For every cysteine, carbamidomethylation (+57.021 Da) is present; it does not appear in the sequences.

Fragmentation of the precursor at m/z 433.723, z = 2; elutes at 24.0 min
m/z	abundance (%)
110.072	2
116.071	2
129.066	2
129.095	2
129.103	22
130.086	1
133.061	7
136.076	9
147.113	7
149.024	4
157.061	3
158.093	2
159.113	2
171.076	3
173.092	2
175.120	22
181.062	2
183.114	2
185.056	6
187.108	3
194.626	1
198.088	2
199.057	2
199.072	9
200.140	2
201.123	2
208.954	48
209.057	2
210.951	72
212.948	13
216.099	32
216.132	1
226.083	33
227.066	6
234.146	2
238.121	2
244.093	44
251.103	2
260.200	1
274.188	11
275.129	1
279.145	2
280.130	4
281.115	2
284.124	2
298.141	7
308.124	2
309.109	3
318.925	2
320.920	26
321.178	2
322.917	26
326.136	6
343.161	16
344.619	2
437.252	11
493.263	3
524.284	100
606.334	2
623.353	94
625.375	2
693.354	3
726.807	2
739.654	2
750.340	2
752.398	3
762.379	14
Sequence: NQ[Deamidated]VSYVR
ID confidence: moderate
Could also be: N[Deamidated]QVSYVR (very weak)
The site of the modification is ambiguous.
From protein: Uncharacterized protein KIAA1143 (KIAA1143, Q96AT1)
Position in protein: 5-11
Organism: Homo sapiens
Observed mass: 865.431 Da
Assigned peaks for the first candidate: [(136.076, "imm. Y"), (158.093, "y1-NH3"), (159.113, "VS-CO internal"), (175.120, "y1"), (187.108, "VS internal"), (216.099, "a2"), (226.083, "b2-H2O"), (227.066, "b2-NH3"), (244.093, "b2"), (251.103, "SY internal"), (274.188, "y2"), (326.136, "b3-NH3"), (343.161, "b3"), (437.252, "y3"), (524.284, "y4"), (623.353, "y5"), (752.398, "y6")]

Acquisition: Sample organism: Homo sapiens. The digesting enzyme was trypsin. Acquired with HCD fragmentation.